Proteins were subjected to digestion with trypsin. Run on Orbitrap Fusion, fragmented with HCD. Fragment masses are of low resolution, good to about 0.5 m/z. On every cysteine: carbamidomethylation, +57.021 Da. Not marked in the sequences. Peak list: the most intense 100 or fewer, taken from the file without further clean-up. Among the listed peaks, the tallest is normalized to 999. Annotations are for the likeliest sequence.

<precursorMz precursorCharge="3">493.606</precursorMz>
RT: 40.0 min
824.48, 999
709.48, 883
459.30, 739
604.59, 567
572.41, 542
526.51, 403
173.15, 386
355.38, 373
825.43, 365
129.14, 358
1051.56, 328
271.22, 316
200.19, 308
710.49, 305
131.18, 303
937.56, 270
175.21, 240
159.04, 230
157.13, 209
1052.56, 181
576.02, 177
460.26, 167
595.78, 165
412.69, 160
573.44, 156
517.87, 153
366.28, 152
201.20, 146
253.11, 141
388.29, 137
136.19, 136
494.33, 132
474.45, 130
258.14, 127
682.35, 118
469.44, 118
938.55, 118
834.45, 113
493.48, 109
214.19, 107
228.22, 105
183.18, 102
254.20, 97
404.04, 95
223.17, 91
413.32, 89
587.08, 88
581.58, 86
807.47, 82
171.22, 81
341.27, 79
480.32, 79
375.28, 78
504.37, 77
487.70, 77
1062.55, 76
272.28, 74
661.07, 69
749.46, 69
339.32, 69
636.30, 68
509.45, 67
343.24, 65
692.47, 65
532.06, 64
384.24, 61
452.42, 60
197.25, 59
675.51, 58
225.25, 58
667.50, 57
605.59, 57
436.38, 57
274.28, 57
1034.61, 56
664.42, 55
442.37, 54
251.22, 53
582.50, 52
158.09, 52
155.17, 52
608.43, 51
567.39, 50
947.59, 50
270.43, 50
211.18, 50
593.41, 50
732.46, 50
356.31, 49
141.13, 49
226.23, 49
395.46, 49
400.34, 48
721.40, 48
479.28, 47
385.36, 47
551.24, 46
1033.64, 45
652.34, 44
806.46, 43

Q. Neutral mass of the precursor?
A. 1477.796 Da, from (m/z − 1.00728) × 3.

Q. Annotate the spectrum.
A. 175.21 [y1 +R]; 274.28 [y2 +V]; 388.29 [y3 +N]; 459.30 [y4 +A]; 572.41 [y5 +I]; 709.48 [y6 +H]; 355.38 [y6++]; 824.48 [y7 +D]; 412.69 [y7++]; 937.56 [y8 +I]; 469.44 [y8++]; 1051.56 [y9 +N]; 526.51 [y9++]; 576.02 [y10++ +V]; 604.59 [y11++ +G]; 661.07 [y12++ +L]; 159.04 [b2 +AS]; 157.13 [y1-H2O]; 692.47 [y6-NH3]; 806.46 [y7-H2O]; 807.47 [y7-NH3]; 1033.64 [y9-H2O]; 1034.61 [y9-NH3]; 141.13 [b2-H2O]; 131.18 [a2]; 400.34 [a5]; 460.26 [y4 13C]; 573.44 [y5 13C]; 710.49 [y6 13C]; 825.43 [y7 13C]; 938.55 [y8 13C]; 1052.56 [y9 13C]

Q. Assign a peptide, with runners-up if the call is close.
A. ASLGVNIDHIANVR
ID confidence: firm

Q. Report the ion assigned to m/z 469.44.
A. m/z 469.44 is labelled y8++, which refers to the last 8 residues (IDHIANVR), charge 2+.

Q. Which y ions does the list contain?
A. y1, y2, y3, y4, y5, y6, y7, y8, y9, y10, y11 and y12.

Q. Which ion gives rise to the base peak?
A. Assignment for m/z 824.48: y7, i.e. the last 7 residues (DHIANVR), charge 1+.

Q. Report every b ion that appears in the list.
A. b2.